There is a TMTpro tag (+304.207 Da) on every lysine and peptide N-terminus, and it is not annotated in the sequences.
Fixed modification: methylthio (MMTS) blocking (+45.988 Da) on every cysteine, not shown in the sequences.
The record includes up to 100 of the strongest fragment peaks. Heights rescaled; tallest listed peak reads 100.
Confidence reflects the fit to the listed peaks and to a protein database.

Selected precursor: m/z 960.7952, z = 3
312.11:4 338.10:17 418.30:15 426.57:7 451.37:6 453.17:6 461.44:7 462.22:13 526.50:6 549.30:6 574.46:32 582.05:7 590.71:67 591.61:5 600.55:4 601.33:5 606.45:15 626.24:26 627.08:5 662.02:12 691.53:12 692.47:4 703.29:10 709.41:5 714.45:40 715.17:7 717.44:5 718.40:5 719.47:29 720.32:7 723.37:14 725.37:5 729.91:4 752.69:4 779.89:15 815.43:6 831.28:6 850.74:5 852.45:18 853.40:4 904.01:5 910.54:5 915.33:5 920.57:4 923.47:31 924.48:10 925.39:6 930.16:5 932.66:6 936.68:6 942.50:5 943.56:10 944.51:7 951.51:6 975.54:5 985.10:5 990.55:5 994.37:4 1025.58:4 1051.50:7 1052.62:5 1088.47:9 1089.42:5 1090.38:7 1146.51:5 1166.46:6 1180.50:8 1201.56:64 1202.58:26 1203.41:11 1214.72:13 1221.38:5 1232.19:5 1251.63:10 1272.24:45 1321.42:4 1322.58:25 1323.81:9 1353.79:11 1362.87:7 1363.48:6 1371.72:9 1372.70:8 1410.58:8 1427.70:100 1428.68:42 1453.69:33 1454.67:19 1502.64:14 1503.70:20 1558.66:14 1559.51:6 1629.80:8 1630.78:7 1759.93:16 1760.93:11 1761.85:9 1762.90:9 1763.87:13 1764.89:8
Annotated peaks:
338.10: y2
453.17: y3
703.29: y5
1088.47: y8
1201.56: y9
601.33: y9^2
1427.70: y11
714.45: y11^2
1558.66: y12
779.89: y12^2
1629.80: y13
815.43: y13^2
461.44: b2
574.46: b3
723.37: b4
852.45: b5
923.47: b6
462.22: b6^2
1051.50: b7
1180.50: b8
590.71: b8^2
1251.63: b9
1322.58: b10
662.02: b10^2
1453.69: b11
1025.58: b16^2
1214.72: b19^2
1272.24: b20^2
1353.79: b21^2
942.50: y7-H2O
718.40: b11-H2O^2
853.40: b5 13C
924.48: b6 13C
1052.62: b7 13C
1089.42: y8 13C
1202.58: y9 13C
1428.68: y11 13C
1454.67: b11 13C
1559.51: y12 13C
1630.78: y13 13C
Best candidate: GVLCEAQEAAMPEIQEQIHDYR 99%
Modified residues: only the fixed ones
Calculated monoisotopic mass: 2879.3577 Da
Error: +2.1 ppm
Backbone bonds with an ion: 17 of 21
Protein match: Rho guanine nucleotide exchange factor 11 (ARHGEF11, O15085)
Residues: 399-420
Observed mass: 2879.364 Da
Order not fixed by the main ion series: G1-V2, P12-E13, Q15-E16, I18-H19

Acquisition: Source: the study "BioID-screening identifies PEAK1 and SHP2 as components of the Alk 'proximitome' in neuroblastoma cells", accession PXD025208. The sample was obtained from Homo sapiens. Sample conditions: strain: neuroblastoma cell line expressing inducible ALK-BirA*; material: cells; extract: streptavidin pull-down of biotinylated proteins. The peptides result from digestion with trypsin. The mass spectrometer used was Orbitrap Fusion Lumos, with CID as the fragmentation method. Low-resolution MS/MS; allow 0.5 m/z on fragment masses.